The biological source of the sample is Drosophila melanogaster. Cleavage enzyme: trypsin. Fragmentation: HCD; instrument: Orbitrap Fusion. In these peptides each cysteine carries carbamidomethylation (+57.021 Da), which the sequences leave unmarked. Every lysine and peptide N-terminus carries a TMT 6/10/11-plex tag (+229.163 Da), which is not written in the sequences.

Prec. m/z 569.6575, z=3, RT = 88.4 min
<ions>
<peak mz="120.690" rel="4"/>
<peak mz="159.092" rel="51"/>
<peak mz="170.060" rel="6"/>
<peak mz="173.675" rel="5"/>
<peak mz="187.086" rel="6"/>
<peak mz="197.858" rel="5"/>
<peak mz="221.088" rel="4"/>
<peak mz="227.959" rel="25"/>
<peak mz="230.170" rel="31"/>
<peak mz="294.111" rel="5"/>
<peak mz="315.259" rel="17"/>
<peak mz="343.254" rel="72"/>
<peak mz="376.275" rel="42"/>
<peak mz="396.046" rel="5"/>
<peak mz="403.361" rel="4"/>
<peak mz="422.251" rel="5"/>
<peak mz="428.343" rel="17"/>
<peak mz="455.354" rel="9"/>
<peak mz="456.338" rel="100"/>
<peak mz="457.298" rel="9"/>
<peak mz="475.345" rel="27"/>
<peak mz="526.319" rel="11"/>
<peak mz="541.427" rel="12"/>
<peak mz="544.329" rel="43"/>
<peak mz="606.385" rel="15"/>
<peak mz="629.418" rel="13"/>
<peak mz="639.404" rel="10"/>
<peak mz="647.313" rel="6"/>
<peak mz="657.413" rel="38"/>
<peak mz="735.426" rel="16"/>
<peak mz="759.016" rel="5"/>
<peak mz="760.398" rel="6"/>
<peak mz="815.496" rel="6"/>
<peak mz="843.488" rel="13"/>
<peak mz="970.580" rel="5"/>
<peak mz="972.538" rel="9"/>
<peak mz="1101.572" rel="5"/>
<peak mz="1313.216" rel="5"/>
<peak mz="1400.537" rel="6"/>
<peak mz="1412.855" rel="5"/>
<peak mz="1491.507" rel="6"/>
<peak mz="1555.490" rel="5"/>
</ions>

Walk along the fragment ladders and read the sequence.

The 3+ precursor ion, m/z 569.6575, has neutral mass 1705.951 Da.

Beginning at water plus a proton (19.018), read the y ions from the C-terminus:
y1 376.275: +357.257 = K(+229.16)
y2 475.345: +99.070 = V
y3 606.385: +131.040 = M
y4 735.426: +129.041 = E
Interval from the last y ion to the full peptide (MH+): 971.53 = a gap that this step does not resolve

b ions, from the N-terminus, starting at a proton (1.007):
b2 457.298: +456.291 = a gap consistent with A + R, or L/I + N, or Q + V, after taking off the terminal +229.16
b3 544.329: +87.031 = S
b4 657.413: +113.084 = L/I
b5 843.488: +186.075 = W
b6 972.538: +129.050 = E
b7 1101.572: +129.034 = E
Last b -> MH+ - H2O (whole peptide): 587.38 = a gap that this step does not resolve

Reading, N- to C-terminus: <gap 456.291>SLWEEMVK (unresolved stretches are given as masses). Read L as L or I.

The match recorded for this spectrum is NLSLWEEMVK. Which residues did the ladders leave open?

[TMT6plex]-NL weighs 456.290, for the gap of 456.291.
Its calculated mass is 1705.948 Da, and the precursor gives 1705.951.

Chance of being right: 98%
Interpreted peaks: 376.28 [y1] | 475.35 [y2] | 606.39 [y3] | 735.43 [y4] | 457.30 [b2] | 544.33 [b3] | 657.41 [b4] | 843.49 [b5] | 972.54 [b6] | 1101.57 [b7] | 526.32 [b3-H2O] | 639.40 [b4-H2O] | 629.42 [a4] | 815.50 [a5] | 159.09 [imm W] | 230.17 [whole tag]